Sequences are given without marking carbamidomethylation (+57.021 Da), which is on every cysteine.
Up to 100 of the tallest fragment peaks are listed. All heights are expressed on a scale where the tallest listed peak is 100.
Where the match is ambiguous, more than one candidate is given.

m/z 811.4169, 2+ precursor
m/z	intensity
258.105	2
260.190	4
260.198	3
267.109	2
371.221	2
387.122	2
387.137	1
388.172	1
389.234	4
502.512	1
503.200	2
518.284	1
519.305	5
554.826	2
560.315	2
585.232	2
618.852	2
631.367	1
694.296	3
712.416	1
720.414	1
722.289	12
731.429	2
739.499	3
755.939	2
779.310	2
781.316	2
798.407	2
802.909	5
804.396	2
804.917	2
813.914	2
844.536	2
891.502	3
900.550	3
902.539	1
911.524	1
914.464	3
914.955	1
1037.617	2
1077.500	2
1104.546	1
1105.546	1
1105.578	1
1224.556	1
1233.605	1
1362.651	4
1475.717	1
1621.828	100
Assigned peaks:
260.198 → y(2)+
389.234 → y(3)+
518.284 → y(4)+
631.367 → y(5)+
900.550 → y(8)+
1037.617 → y(9)+
519.305 → y(9)++
554.826 → y(10)++
585.232 → b(5)+
722.289 → b(6)+
779.310 → b(7)+
1104.546 → b(10)+
1233.605 → b(11)+
1362.651 → b(12)+
1475.717 → b(13)+
712.416 → y(6)-H2O+
694.296 → a(6)+
802.909 → parent-NH3++
1621.828 → parent+
1105.546 → b(10)+ iso1
Potential peptides:
1) CIEQ[-17.0265]AHGIVLEELK (confidence 0.50)

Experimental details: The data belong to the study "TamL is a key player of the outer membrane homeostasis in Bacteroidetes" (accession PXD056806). Sample source (organism): Flavobacterium johnsoniae. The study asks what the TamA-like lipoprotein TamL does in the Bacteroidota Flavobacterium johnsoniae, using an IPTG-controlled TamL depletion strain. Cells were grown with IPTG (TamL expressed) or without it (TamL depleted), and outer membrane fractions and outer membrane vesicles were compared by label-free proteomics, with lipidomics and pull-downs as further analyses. Digestion of the proteins employed trypsin. What were the spectra measured on? timsTOF Pro.